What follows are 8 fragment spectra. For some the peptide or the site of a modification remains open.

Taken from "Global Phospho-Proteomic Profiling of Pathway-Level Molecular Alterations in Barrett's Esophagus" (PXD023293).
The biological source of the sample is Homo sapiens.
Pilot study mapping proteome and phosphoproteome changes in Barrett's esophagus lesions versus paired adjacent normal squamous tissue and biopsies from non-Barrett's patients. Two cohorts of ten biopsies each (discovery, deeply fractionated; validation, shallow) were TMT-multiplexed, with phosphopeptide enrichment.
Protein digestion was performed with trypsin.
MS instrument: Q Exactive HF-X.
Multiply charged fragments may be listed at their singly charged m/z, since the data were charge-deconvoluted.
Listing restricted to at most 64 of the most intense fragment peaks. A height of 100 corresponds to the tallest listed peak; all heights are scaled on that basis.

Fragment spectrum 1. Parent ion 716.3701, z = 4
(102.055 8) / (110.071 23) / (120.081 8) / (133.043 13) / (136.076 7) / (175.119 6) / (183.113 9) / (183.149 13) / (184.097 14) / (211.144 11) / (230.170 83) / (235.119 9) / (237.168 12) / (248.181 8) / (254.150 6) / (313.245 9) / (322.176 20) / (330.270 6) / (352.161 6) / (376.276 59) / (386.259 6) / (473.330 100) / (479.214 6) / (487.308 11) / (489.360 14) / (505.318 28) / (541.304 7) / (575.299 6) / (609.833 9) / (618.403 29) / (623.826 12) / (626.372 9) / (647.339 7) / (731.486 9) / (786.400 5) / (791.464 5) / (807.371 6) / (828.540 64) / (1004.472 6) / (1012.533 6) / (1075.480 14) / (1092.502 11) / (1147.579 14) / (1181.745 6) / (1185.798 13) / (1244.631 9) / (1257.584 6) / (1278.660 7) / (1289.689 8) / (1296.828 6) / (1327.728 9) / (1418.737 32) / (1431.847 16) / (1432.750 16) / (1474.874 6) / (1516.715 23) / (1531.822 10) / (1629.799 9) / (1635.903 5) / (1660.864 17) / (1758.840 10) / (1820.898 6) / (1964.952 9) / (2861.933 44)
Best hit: [TMT6plex]-ASSK[TMT6plex]IC[Carbamidomethyl]S[Phospho]EDIEC[Carbamidomethyl]SGLTIPK[TMT6plex]
Match probability: 35%
Other contenders: [TMT6plex]-AS[Phospho]SK[TMT6plex]IC[Carbamidomethyl]SEDIEC[Carbamidomethyl]SGLTIPK[TMT6plex], 25%; [TMT6plex]-ASS[Phospho]K[TMT6plex]IC[Carbamidomethyl]SEDIEC[Carbamidomethyl]SGLTIPK[TMT6plex], 25%
The site of the modification is ambiguous.
Protein: Plakophilin-1 (PKP1, Q13835)
Matched peaks, taking the likeliest candidate:
(102.055 8) "imm. E" / (110.071 23) "unassigned" / (120.081 8) "unassigned" / (133.043 13) "imm. C(cam)" / (136.076 7) "unassigned" / (175.119 6) "unassigned" / (183.113 9) "unassigned" / (183.149 13) "unassigned" / (184.097 14) "unassigned" / (211.144 11) "unassigned" / (230.170 83) "intact tag" / (235.119 9) "unassigned" / (237.168 12) "y2++" / (248.181 8) "unassigned" / (254.150 6) "unassigned" / (313.245 9) "unassigned" / (322.176 20) "unassigned" / (330.270 6) "unassigned" / (352.161 6) "unassigned" / (376.276 59) "y1" / (386.259 6) "unassigned" / (473.330 100) "y2" / (479.214 6) "unassigned" / (487.308 11) "unassigned" / (489.360 14) "unassigned" / (505.318 28) "unassigned" / (541.304 7) "unassigned" / (575.299 6) "unassigned" / (609.833 9) "unassigned" / (618.403 29) "unassigned" / (623.826 12) "unassigned" / (626.372 9) "unassigned" / (647.339 7) "unassigned" / (731.486 9) "unassigned" / (786.400 5) "unassigned" / (791.464 5) "unassigned" / (807.371 6) "unassigned" / (828.540 64) "unassigned" / (1004.472 6) "unassigned" / (1012.533 6) "unassigned" / (1075.480 14) "unassigned" / (1092.502 11) "unassigned" / (1147.579 14) "unassigned" / (1181.745 6) "unassigned" / (1185.798 13) "unassigned" / (1244.631 9) "unassigned" / (1257.584 6) "unassigned" / (1278.660 7) "unassigned" / (1289.689 8) "unassigned" / (1296.828 6) "unassigned" / (1327.728 9) "unassigned" / (1418.737 32) "b9-H3PO4" / (1431.847 16) "unassigned" / (1432.750 16) "unassigned" / (1474.874 6) "unassigned" / (1516.715 23) "b9" / (1531.822 10) "b10-H3PO4" / (1629.799 9) "b10" / (1635.903 5) "unassigned" / (1660.864 17) "b11-H3PO4" / (1758.840 10) "b11" / (1820.898 6) "b12-H3PO4" / (1964.952 9) "b14-H3PO4" / (2861.933 44) "unassigned"

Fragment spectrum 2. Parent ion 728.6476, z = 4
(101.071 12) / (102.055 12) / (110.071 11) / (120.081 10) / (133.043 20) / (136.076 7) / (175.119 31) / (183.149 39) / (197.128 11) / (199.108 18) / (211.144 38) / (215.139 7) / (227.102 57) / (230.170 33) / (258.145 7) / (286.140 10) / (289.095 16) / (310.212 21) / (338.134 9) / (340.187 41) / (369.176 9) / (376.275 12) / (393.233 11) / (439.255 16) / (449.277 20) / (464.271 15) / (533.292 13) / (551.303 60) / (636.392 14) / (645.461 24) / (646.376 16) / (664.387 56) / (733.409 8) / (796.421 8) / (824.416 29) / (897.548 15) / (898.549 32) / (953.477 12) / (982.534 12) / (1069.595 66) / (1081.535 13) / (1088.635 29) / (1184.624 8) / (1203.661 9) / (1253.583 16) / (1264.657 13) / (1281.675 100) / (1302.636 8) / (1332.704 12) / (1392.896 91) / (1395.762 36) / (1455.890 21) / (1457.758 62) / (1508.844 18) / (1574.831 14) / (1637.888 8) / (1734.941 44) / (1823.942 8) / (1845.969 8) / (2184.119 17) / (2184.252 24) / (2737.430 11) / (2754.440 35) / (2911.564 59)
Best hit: [TMT6plex]-DGK[TMT6plex]TLN[Deamidated]DELEIIEGMK[TMT6plex]FDR
Match probability: 65%
Other contenders: something else, 35%
Matched peaks:
(101.071 12) "unassigned" / (102.055 12) "imm. E" / (110.071 11) "unassigned" / (120.081 10) "imm. F" / (133.043 20) "unassigned" / (136.076 7) "unassigned" / (175.119 31) "y1" / (183.149 39) "unassigned" / (197.128 11) "unassigned" / (199.108 18) "unassigned" / (211.144 38) "unassigned" / (215.139 7) "unassigned" / (227.102 57) "unassigned" / (230.170 33) "intact tag" / (258.145 7) "unassigned" / (286.140 10) "unassigned" / (289.095 16) "unassigned" / (310.212 21) "unassigned" / (338.134 9) "unassigned" / (340.187 41) "unassigned" / (369.176 9) "unassigned" / (376.275 12) "unassigned" / (393.233 11) "unassigned" / (439.255 16) "unassigned" / (449.277 20) "unassigned" / (464.271 15) "unassigned" / (533.292 13) "unassigned" / (551.303 60) "unassigned" / (636.392 14) "unassigned" / (645.461 24) "unassigned" / (646.376 16) "unassigned" / (664.387 56) "unassigned" / (733.409 8) "unassigned" / (796.421 8) "unassigned" / (824.416 29) "unassigned" / (897.548 15) "unassigned" / (898.549 32) "unassigned" / (953.477 12) "unassigned" / (982.534 12) "y6" / (1069.595 66) "unassigned" / (1081.535 13) "unassigned" / (1088.635 29) "b6" / (1184.624 8) "unassigned" / (1203.661 9) "b7" / (1253.583 16) "unassigned" / (1264.657 13) "unassigned" / (1281.675 100) "unassigned" / (1302.636 8) "unassigned" / (1332.704 12) "b8" / (1392.896 91) "unassigned" / (1395.762 36) "unassigned" / (1455.890 21) "unassigned" / (1457.758 62) "unassigned" / (1508.844 18) "unassigned" / (1574.831 14) "b10" / (1637.888 8) "unassigned" / (1734.941 44) "unassigned" / (1823.942 8) "y13" / (1845.969 8) "unassigned" / (2184.119 17) "unassigned" / (2184.252 24) "unassigned" / (2737.430 11) "unassigned" / (2754.440 35) "unassigned" / (2911.564 59) "parent"

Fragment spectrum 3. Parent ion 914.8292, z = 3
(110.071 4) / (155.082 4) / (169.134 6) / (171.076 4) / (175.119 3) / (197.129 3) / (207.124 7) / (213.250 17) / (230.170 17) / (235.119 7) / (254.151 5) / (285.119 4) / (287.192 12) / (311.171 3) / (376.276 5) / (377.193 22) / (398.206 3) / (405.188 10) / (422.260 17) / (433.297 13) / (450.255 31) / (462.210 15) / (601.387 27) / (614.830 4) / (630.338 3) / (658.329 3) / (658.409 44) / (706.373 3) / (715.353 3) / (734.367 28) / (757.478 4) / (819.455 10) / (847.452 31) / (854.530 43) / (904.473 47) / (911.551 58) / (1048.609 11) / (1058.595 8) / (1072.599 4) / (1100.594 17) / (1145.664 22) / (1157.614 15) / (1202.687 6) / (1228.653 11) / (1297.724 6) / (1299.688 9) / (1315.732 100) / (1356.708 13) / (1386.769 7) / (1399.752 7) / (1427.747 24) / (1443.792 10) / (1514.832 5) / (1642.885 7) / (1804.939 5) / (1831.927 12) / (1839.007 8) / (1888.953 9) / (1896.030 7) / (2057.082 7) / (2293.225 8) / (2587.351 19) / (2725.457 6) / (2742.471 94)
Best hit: [TMT6plex]-GYP[Oxidation]GNIGPVGAAGAP[Oxidation]GPHGPVGPAGK[TMT6plex]
Match probability: 70%
Other contenders: something else, 30%
Matched peaks:
(110.071 4) "imm. H" / (155.082 4) "int(GP)" / (169.134 6) "int(PV-CO)" / (171.076 4) "int(P[Oxidation]G)" / (175.119 3) "unassigned" / (197.129 3) "int(PV)" / (207.124 7) "int(PH-CO)" / (213.250 17) "unassigned" / (230.170 17) "intact tag" / (235.119 7) "int(PH)" / (254.151 5) "int(GPV)" / (285.119 4) "int(P[Oxidation]GN)" / (287.192 12) "b1" / (311.171 3) "int(GPVG)" / (376.276 5) "y1" / (377.193 22) "unassigned" / (398.206 3) "int(P[Oxidation]GNI)" / (405.188 10) "int(P[Oxidation]GPH)" / (422.260 17) "a2" / (433.297 13) "y2" / (450.255 31) "b2" / (462.210 15) "int(P[Oxidation]GPHG)" / (601.387 27) "y4" / (614.830 4) "unassigned" / (630.338 3) "unassigned" / (658.329 3) "unassigned" / (658.409 44) "y5" / (706.373 3) "a5" / (715.353 3) "unassigned" / (734.367 28) "b5" / (757.478 4) "y6" / (819.455 10) "a6" / (847.452 31) "b6" / (854.530 43) "y7" / (904.473 47) "b7" / (911.551 58) "y8" / (1048.609 11) "y9" / (1058.595 8) "unassigned" / (1072.599 4) "a9" / (1100.594 17) "b9" / (1145.664 22) "y10" / (1157.614 15) "b10" / (1202.687 6) "y11" / (1228.653 11) "b11" / (1297.724 6) "unassigned" / (1299.688 9) "b12" / (1315.732 100) "y12" / (1356.708 13) "b13" / (1386.769 7) "y13" / (1399.752 7) "a14" / (1427.747 24) "b14" / (1443.792 10) "y14" / (1514.832 5) "y15" / (1642.885 7) "y17" / (1804.939 5) "unassigned" / (1831.927 12) "b18" / (1839.007 8) "y19" / (1888.953 9) "b19" / (1896.030 7) "y20" / (2057.082 7) "unassigned" / (2293.225 8) "y24" / (2587.351 19) "unassigned" / (2725.457 6) "unassigned" / (2742.471 94) "parent"

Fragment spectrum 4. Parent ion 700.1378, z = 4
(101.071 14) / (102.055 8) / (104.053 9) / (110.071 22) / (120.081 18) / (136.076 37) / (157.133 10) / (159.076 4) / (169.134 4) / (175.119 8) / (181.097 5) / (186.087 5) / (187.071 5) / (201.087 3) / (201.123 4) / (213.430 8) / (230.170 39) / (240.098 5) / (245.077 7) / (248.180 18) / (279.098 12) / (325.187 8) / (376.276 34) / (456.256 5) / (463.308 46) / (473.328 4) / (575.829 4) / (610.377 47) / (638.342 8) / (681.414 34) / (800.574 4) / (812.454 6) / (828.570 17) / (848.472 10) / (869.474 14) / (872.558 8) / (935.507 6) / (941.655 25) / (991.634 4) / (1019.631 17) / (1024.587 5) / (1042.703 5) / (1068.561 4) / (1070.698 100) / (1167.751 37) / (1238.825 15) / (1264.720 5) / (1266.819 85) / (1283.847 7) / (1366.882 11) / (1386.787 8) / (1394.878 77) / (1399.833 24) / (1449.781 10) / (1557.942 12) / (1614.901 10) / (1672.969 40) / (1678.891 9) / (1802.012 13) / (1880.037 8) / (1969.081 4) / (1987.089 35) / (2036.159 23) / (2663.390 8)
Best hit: [TMT6plex]-K[TMT6plex]GVEFPM[Oxidation]ADLDALSPIHTPQR with an M+1 precursor
Match probability: 25%
Other contenders: [TMT6plex]-M[Oxidation]SLPK[TMT6plex]TPSTPLNSTSTSESK[TMT6plex] with an M+1 precursor, 15%; [TMT6plex]-K[TMT6plex]GVEFP[Oxidation]MADLDALSPIHTPQR with an M+1 precursor, 5%; something else, 55%
Matched peaks, taking the likeliest candidate:
(101.071 14) "imm. Q" / (102.055 8) "imm. E" / (104.053 9) "imm. M" / (110.071 22) "imm. H" / (120.081 18) "imm. F" / (136.076 37) "unassigned" / (157.133 10) "unassigned" / (159.076 4) "unassigned" / (169.134 4) "unassigned" / (175.119 8) "y1" / (181.097 5) "unassigned" / (186.087 5) "unassigned" / (187.071 5) "unassigned" / (201.087 3) "unassigned" / (201.123 4) "unassigned" / (213.430 8) "unassigned" / (230.170 39) "intact tag" / (240.098 5) "unassigned" / (245.077 7) "unassigned" / (248.180 18) "unassigned" / (279.098 12) "unassigned" / (325.187 8) "unassigned" / (376.276 34) "unassigned" / (456.256 5) "unassigned" / (463.308 46) "unassigned" / (473.328 4) "unassigned" / (575.829 4) "unassigned" / (610.377 47) "unassigned" / (638.342 8) "y5" / (681.414 34) "unassigned" / (800.574 4) "unassigned" / (812.454 6) "unassigned" / (828.570 17) "unassigned" / (848.472 10) "y7" / (869.474 14) "unassigned" / (872.558 8) "b4" / (935.507 6) "y8" / (941.655 25) "unassigned" / (991.634 4) "a5" / (1019.631 17) "b5" / (1024.587 5) "unassigned" / (1042.703 5) "unassigned" / (1068.561 4) "unassigned" / (1070.698 100) "unassigned" / (1167.751 37) "unassigned" / (1238.825 15) "unassigned" / (1264.720 5) "unassigned" / (1266.819 85) "unassigned" / (1283.847 7) "unassigned" / (1366.882 11) "unassigned" / (1386.787 8) "unassigned" / (1394.878 77) "unassigned" / (1399.833 24) "unassigned" / (1449.781 10) "b9" / (1557.942 12) "unassigned" / (1614.901 10) "unassigned" / (1672.969 40) "unassigned" / (1678.891 9) "unassigned" / (1802.012 13) "unassigned" / (1880.037 8) "unassigned" / (1969.081 4) "unassigned" / (1987.089 35) "unassigned" / (2036.159 23) "unassigned" / (2663.390 8) "unassigned"

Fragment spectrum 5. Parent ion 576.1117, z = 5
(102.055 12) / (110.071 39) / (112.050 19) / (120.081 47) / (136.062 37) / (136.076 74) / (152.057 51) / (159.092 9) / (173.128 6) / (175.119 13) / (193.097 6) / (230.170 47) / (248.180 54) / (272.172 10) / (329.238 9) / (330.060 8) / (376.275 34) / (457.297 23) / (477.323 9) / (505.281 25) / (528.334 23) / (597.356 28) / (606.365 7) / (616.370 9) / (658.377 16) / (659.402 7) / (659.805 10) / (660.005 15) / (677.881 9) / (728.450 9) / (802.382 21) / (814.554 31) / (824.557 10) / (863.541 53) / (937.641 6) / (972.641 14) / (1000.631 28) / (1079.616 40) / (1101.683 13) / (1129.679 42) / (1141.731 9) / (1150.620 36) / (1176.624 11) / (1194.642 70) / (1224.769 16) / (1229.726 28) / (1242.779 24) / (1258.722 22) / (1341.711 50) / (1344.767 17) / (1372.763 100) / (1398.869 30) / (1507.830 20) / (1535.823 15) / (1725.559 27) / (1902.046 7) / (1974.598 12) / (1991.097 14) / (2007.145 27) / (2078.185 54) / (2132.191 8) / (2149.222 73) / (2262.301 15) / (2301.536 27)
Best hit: [TMT6plex]-LK[TMT6plex]NWEEGGYFN[Deamidated]TDK[TMT6plex]PHPR
Match probability: 98%
Intensity explained: 49%
Cleavages seen: 12 of 17
Protein: Fatty acid CoA ligase Acsl3 (ACSL3, O95573)
Matched peaks:
(102.055 12) "imm. E" / (110.071 39) "imm. H" / (112.050 19) "unassigned" / (120.081 47) "imm. F" / (136.062 37) "unassigned" / (136.076 74) "imm. Y" / (152.057 51) "unassigned" / (159.092 9) "imm. W" / (173.128 6) "unassigned" / (175.119 13) "y1" / (193.097 6) "unassigned" / (230.170 47) "intact tag" / (248.180 54) "unassigned" / (272.172 10) "y2" / (329.238 9) "unassigned" / (330.060 8) "unassigned" / (376.275 34) "unassigned" / (457.297 23) "unassigned" / (477.323 9) "unassigned" / (505.281 25) "unassigned" / (528.334 23) "unassigned" / (597.356 28) "unassigned" / (606.365 7) "unassigned" / (616.370 9) "unassigned" / (658.377 16) "b7++" / (659.402 7) "unassigned" / (659.805 10) "unassigned" / (660.005 15) "unassigned" / (677.881 9) "b8-H2O++" / (728.450 9) "unassigned" / (802.382 21) "unassigned" / (814.554 31) "b3" / (824.557 10) "unassigned" / (863.541 53) "y5" / (937.641 6) "unassigned" / (972.641 14) "a4" / (1000.631 28) "b4" / (1079.616 40) "y7" / (1101.683 13) "a5" / (1129.679 42) "b5" / (1141.731 9) "unassigned" / (1150.620 36) "unassigned" / (1176.624 11) "y8-H2O" / (1194.642 70) "y8" / (1224.769 16) "unassigned" / (1229.726 28) "unassigned" / (1242.779 24) "unassigned" / (1258.722 22) "b6" / (1341.711 50) "y9" / (1344.767 17) "a8" / (1372.763 100) "b8" / (1398.869 30) "unassigned" / (1507.830 20) "a9" / (1535.823 15) "b9" / (1725.559 27) "unassigned" / (1902.046 7) "unassigned" / (1974.598 12) "unassigned" / (1991.097 14) "unassigned" / (2007.145 27) "unassigned" / (2078.185 54) "unassigned" / (2132.191 8) "unassigned" / (2149.222 73) "unassigned" / (2262.301 15) "unassigned" / (2301.536 27) "unassigned"

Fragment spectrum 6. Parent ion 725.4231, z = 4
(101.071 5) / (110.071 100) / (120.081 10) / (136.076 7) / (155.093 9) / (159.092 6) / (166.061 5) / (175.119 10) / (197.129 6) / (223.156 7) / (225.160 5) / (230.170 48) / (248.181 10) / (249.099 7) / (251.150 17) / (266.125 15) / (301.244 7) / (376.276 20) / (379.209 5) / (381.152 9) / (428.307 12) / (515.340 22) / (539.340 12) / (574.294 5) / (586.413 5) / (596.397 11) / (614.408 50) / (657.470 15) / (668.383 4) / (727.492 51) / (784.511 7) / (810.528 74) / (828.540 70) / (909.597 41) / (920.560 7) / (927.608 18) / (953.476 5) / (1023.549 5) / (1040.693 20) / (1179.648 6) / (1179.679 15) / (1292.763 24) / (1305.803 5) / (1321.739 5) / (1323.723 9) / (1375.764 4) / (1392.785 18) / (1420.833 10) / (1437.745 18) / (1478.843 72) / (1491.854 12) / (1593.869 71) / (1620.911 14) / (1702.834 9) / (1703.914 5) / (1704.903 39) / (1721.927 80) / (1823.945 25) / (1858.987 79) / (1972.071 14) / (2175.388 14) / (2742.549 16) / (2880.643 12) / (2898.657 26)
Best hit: [TMT6plex]-VVSVLTVLHQDWLN[Ammonia-loss]GK[TMT6plex]EYK[TMT6plex]
Match probability: 70%
Other contenders: something else, 30%
Matched peaks:
(101.071 5) "imm. Q" / (110.071 100) "imm. H" / (120.081 10) "unassigned" / (136.076 7) "imm. Y" / (155.093 9) "unassigned" / (159.092 6) "imm. W" / (166.061 5) "unassigned" / (175.119 10) "unassigned" / (197.129 6) "unassigned" / (223.156 7) "int(LH-CO)" / (225.160 5) "unassigned" / (230.170 48) "intact tag" / (248.181 10) "unassigned" / (249.099 7) "unassigned" / (251.150 17) "int(LH)" / (266.125 15) "int(HQ)" / (301.244 7) "a1" / (376.276 20) "y1" / (379.209 5) "int(LHQ)" / (381.152 9) "int(HQD)" / (428.307 12) "b2" / (515.340 22) "b3" / (539.340 12) "y2" / (574.294 5) "unassigned" / (586.413 5) "a4" / (596.397 11) "b4-H2O" / (614.408 50) "b4" / (657.470 15) "unassigned" / (668.383 4) "y3" / (727.492 51) "b5" / (784.511 7) "unassigned" / (810.528 74) "b6-H2O" / (828.540 70) "b6" / (909.597 41) "b7-H2O" / (920.560 7) "unassigned" / (927.608 18) "b7" / (953.476 5) "unassigned" / (1023.549 5) "unassigned" / (1040.693 20) "b8" / (1179.648 6) "unassigned" / (1179.679 15) "y6" / (1292.763 24) "y7" / (1305.803 5) "b10" / (1321.739 5) "unassigned" / (1323.723 9) "unassigned" / (1375.764 4) "unassigned" / (1392.785 18) "unassigned" / (1420.833 10) "b11" / (1437.745 18) "unassigned" / (1478.843 72) "y8" / (1491.854 12) "unassigned" / (1593.869 71) "y9" / (1620.911 14) "unassigned" / (1702.834 9) "unassigned" / (1703.914 5) "y10-H2O" / (1704.903 39) "y10-NH3" / (1721.927 80) "y10" / (1823.945 25) "unassigned" / (1858.987 79) "y11" / (1972.071 14) "y12" / (2175.388 14) "unassigned" / (2742.549 16) "unassigned" / (2880.643 12) "unassigned" / (2898.657 26) "parent"

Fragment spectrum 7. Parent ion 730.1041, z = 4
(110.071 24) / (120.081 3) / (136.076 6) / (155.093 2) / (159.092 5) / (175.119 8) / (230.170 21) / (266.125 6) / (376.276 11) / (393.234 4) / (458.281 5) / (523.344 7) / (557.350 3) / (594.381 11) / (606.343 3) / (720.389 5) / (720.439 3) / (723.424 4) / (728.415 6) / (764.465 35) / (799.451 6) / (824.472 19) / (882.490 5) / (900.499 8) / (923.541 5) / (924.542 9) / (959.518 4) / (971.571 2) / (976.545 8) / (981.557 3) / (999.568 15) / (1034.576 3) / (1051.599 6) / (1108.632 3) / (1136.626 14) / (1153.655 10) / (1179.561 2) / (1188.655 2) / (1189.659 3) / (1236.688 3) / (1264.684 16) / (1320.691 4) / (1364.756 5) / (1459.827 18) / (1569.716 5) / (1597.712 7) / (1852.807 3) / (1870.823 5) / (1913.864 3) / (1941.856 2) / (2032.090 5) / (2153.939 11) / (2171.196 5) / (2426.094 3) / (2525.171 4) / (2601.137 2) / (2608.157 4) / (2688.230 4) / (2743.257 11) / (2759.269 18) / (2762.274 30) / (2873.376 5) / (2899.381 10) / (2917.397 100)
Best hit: [TMT6plex]-YVNNYTNSFGGEWSAPDTMK[TMT6plex]R with a sodium ion in place of a proton (+21.982 Da); the site is not settled
Match probability: 40%
Other contenders: something else, 60%
Matched peaks:
(110.071 24) "unassigned" / (120.081 3) "imm. F" / (136.076 6) "imm. Y" / (155.093 2) "unassigned" / (159.092 5) "imm. W" / (175.119 8) "y1" / (230.170 21) "intact tag" / (266.125 6) "unassigned" / (376.276 11) "unassigned" / (393.234 4) "b1" / (458.281 5) "unassigned" / (523.344 7) "unassigned" / (557.350 3) "unassigned" / (594.381 11) "unassigned" / (606.343 3) "b3" / (720.389 5) "b4" / (720.439 3) "unassigned" / (723.424 4) "unassigned" / (728.415 6) "unassigned" / (764.465 35) "y4" / (799.451 6) "unassigned" / (824.472 19) "unassigned" / (882.490 5) "unassigned" / (900.499 8) "unassigned" / (923.541 5) "unassigned" / (924.542 9) "unassigned" / (959.518 4) "y6-NH3" / (971.571 2) "unassigned" / (976.545 8) "y6" / (981.557 3) "unassigned" / (999.568 15) "unassigned" / (1034.576 3) "unassigned" / (1051.599 6) "unassigned" / (1108.632 3) "unassigned" / (1136.626 14) "unassigned" / (1153.655 10) "unassigned" / (1179.561 2) "unassigned" / (1188.655 2) "unassigned" / (1189.659 3) "unassigned" / (1236.688 3) "unassigned" / (1264.684 16) "unassigned" / (1320.691 4) "y9" / (1364.756 5) "unassigned" / (1459.827 18) "unassigned" / (1569.716 5) "a12" / (1597.712 7) "b12" / (1852.807 3) "b14-H2O" / (1870.823 5) "b14" / (1913.864 3) "a15" / (1941.856 2) "b15" / (2032.090 5) "unassigned" / (2153.939 11) "b17" / (2171.196 5) "unassigned" / (2426.094 3) "y19" / (2525.171 4) "y20" / (2601.137 2) "unassigned" / (2608.157 4) "unassigned" / (2688.230 4) "unassigned" / (2743.257 11) "unassigned" / (2759.269 18) "unassigned" / (2762.274 30) "unassigned" / (2873.376 5) "unassigned" / (2899.381 10) "unassigned" / (2917.397 100) "parent"

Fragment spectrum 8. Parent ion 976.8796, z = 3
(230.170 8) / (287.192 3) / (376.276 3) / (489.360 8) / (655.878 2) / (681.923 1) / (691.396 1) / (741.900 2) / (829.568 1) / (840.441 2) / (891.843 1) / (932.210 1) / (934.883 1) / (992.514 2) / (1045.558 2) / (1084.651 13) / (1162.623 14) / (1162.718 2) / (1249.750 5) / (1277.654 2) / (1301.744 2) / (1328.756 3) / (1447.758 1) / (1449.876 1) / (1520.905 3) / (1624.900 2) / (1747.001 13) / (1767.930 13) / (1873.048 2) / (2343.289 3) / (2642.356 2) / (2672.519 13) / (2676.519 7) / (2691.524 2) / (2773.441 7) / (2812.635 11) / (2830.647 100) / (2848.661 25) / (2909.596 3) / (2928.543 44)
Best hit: [TMT6plex]-GK[TMT6plex]GGVTGS[Phospho]PEASISGSK[TMT6plex]GDLK[TMT6plex]
Match probability: 95%
Intensity explained: 20%
Cleavages seen: 9 of 20
Protein: Neuroblast differentiation-associated protein AHNAK (AHNAK, Q09666)
Matched peaks:
(230.170 8) "intact tag" / (287.192 3) "b1" / (376.276 3) "y1" / (489.360 8) "y2" / (655.878 2) "b10-H3PO4++" / (681.923 1) "y9++" / (691.396 1) "b11-H3PO4++" / (741.900 2) "unassigned" / (829.568 1) "unassigned" / (840.441 2) "b13++" / (891.843 1) "unassigned" / (932.210 1) "unassigned" / (934.883 1) "unassigned" / (992.514 2) "unassigned" / (1045.558 2) "unassigned" / (1084.651 13) "b8-H3PO4" / (1162.623 14) "unassigned" / (1162.718 2) "y7" / (1249.750 5) "y8" / (1277.654 2) "unassigned" / (1301.744 2) "unassigned" / (1328.756 3) "unassigned" / (1447.758 1) "unassigned" / (1449.876 1) "y10" / (1520.905 3) "y11" / (1624.900 2) "unassigned" / (1747.001 13) "y13" / (1767.930 13) "unassigned" / (1873.048 2) "y15-H3PO4" / (2343.289 3) "unassigned" / (2642.356 2) "unassigned" / (2672.519 13) "unassigned" / (2676.519 7) "unassigned" / (2691.524 2) "unassigned" / (2773.441 7) "unassigned" / (2812.635 11) "unassigned" / (2830.647 100) "unassigned" / (2848.661 25) "unassigned" / (2909.596 3) "unassigned" / (2928.543 44) "unassigned"